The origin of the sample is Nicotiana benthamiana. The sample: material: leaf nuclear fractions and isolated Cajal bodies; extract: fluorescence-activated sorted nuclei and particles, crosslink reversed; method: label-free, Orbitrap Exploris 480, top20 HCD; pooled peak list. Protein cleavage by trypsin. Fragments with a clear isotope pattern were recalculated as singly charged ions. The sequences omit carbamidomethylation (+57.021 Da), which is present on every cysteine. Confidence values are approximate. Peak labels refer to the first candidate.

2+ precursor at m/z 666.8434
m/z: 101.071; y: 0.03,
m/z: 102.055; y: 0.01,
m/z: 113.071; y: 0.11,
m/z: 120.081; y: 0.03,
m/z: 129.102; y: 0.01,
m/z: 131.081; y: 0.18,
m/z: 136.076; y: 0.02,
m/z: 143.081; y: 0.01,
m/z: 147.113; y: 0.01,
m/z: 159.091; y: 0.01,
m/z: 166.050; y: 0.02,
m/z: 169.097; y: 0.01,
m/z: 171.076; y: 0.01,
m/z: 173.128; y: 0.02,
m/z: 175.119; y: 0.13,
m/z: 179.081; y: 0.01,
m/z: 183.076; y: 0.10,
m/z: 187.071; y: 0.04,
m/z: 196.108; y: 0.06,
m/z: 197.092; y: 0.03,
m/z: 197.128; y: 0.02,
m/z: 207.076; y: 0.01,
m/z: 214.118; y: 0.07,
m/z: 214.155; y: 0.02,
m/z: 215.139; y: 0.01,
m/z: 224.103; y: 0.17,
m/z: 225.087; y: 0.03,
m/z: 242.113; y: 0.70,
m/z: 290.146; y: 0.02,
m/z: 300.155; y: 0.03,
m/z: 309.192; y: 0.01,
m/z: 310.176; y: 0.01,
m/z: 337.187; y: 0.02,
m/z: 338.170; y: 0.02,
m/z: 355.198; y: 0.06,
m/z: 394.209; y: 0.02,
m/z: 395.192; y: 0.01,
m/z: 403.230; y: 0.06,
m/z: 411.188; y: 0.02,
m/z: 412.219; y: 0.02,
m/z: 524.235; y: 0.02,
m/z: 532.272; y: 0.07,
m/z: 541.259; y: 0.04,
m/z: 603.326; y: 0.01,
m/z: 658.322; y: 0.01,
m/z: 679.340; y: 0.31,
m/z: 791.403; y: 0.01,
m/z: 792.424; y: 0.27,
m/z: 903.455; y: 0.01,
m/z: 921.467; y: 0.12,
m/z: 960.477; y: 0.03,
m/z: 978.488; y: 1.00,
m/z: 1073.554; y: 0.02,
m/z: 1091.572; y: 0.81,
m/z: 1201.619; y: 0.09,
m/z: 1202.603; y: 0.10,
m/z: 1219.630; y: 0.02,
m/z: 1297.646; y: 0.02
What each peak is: 175.119 (y1), 290.146 (y2), 403.230 (y3), 532.272 (y4), 679.340 (y5), 792.424 (y6), 921.467 (y7), 978.488 (y8), 1091.572 (y9), 1219.630 (y10), 242.113 (b2), 355.198 (b3), 412.219 (b4), 541.259 (b5), 903.455 (y7-H2O), 960.477 (y8-H2O), 1073.554 (y9-H2O), 1201.619 (y10-H2O), 1202.603 (y10-NH3), 224.103 (b2-H2O), 225.087 (b2-NH3), 337.187 (b3-H2O), 338.170 (b3-NH3), 394.209 (b4-H2O), 395.192 (b4-NH3), 524.235 (b5-NH3), 214.118 (a2), 658.322 (prec-NH3^2), 187.071 (internal GE), 300.155 (internal LGE), 101.071 (Imm-Q), 102.055 (Imm-E), 120.081 (Imm-F)
Proposed peptide: [+42.0106]-AQLGEIFELDR [45%]